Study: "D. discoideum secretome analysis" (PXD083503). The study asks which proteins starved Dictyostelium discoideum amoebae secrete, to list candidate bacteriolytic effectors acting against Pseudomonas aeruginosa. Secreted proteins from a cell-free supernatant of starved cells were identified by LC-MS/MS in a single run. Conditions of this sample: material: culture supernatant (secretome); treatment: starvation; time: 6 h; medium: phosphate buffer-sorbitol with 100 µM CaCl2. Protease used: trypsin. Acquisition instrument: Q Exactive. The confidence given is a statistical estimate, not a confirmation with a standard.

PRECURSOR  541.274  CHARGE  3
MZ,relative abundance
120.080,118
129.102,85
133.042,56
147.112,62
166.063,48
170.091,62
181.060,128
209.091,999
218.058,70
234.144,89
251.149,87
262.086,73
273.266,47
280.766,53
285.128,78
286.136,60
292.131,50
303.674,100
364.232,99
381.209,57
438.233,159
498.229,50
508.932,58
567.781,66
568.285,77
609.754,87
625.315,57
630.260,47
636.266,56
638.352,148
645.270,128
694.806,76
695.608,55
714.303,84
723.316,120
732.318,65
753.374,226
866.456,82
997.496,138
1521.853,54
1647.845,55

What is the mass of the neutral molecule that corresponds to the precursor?
1620.800 Da, obtained as 3 × (m/z − 1.00728).

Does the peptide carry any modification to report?
Affirmative: oxidation on M2.

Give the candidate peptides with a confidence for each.
NM[Oxidation]ILHMIDSLGFSK [99%]

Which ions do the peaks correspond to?
* 147.11 = y1
* 234.14 = y2
* 381.21 = y3
* 438.23 = y4
* 638.35 = y6
* 753.37 = y7
* 866.46 = y8
* 997.50 = y9
* 567.78 = y10^2
* 262.09 = b2
* 625.32 = b5
* 129.10 = y1-H2O
* 292.13 = internal GFS
* 364.23 = internal ILH
* 120.08 = immonium F
* 568.29 = y10^2 isotope

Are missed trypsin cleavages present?
Zero.

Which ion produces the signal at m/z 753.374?
For m/z 753.374, the assignment is y7: the last 7 residues (DSLGFSK), charge 1+.